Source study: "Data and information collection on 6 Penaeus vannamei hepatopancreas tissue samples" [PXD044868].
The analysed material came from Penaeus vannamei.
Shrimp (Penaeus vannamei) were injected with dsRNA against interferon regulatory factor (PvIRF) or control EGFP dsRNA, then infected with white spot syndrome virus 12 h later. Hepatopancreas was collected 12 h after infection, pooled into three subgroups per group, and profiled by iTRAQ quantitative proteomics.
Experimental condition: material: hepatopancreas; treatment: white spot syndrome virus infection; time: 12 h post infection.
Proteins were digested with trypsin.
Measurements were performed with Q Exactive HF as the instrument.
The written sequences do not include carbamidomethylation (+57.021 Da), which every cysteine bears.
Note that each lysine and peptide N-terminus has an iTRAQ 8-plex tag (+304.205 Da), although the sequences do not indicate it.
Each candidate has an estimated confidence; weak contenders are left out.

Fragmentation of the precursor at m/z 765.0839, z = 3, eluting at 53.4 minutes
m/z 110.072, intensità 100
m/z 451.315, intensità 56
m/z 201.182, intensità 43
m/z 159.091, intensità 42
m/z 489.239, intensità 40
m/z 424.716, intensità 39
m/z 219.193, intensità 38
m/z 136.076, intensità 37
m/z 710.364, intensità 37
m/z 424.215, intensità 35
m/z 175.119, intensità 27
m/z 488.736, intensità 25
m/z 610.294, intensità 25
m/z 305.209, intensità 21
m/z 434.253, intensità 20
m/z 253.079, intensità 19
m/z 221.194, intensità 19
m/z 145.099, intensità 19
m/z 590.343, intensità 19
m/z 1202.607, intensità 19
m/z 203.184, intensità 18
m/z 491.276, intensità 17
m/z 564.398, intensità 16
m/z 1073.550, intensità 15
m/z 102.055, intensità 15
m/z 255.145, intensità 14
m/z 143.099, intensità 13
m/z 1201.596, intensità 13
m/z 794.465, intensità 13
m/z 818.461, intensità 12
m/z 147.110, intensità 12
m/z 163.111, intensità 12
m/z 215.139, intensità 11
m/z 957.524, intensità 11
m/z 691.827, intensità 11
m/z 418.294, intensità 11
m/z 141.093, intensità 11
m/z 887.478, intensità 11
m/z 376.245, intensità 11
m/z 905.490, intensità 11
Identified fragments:
255.145 y2
376.245 b1
491.276 b2
590.343 b3
818.461 b5
905.490 b6
887.478 b6-H2O
1073.550 b7-H2O
102.055 imm(E)
110.072 imm(H)
159.091 imm(W)
Peptide matches:
- ADVVESWIADKESHV [0.75]